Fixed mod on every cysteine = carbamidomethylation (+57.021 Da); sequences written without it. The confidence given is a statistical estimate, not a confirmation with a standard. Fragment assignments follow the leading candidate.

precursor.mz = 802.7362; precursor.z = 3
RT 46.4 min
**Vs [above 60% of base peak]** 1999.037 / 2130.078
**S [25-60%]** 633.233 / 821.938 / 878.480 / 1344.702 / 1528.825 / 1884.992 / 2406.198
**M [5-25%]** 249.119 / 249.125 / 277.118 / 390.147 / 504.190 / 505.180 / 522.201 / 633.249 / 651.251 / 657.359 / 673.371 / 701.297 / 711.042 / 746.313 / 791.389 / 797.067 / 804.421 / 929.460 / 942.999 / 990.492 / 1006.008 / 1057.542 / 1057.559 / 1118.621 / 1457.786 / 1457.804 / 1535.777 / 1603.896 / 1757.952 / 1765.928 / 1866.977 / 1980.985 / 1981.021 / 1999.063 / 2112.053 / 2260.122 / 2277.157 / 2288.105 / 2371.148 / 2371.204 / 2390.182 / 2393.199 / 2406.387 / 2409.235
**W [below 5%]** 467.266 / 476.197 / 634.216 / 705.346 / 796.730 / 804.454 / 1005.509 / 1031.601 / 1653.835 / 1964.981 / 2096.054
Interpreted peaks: 929.460 -> y8+, 1057.559 -> y9+ +K, 1344.702 -> y12+ +STV, 1457.786 -> y13+ +I, 1528.825 -> y14+ +A, 821.938 -> y15++ +N, 878.480 -> y16++ +L, 1884.992 -> y17+ +E, 942.999 -> y17++, 1999.037 -> y18+ +N, 2130.078 -> y19+ +M, 2277.157 -> y20+ +F, 277.118 -> b2+ +EF, 522.201 -> b4+ +MN, 651.251 -> b5+ +E, 1866.977 -> y17-H2O+, 1981.021 -> y18-H2O+, 2112.053 -> y19-H2O+, 390.147 -> b3-H2O+, 504.190 -> b4-H2O+, 505.180 -> b4-NH3+, 633.233 -> b5-H2O+, 634.216 -> b5-NH3+, 746.313 -> b6-H2O+, 249.125 -> a2+, 796.730 -> prec-H2O+++, 797.067 -> prec-NH3+++, 2406.198 -> prec+
Top candidate: EFMNELNAISTVKPEELENAK
Confidence in the match: 99%
Formula: C104H168N26O37S
Precursor mass error: +3.5 ppm
Matched intensity: 69%
Bond coverage: 11 of 20
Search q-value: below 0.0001
Order not fixed by the main ion series: S10-V12, P14-K21

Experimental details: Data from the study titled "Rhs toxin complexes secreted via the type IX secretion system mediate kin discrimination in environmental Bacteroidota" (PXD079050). Sample organism: Chryseobacterium nematophagum. enzyme=trypsin. Acquisition instrument: timsTOF HT.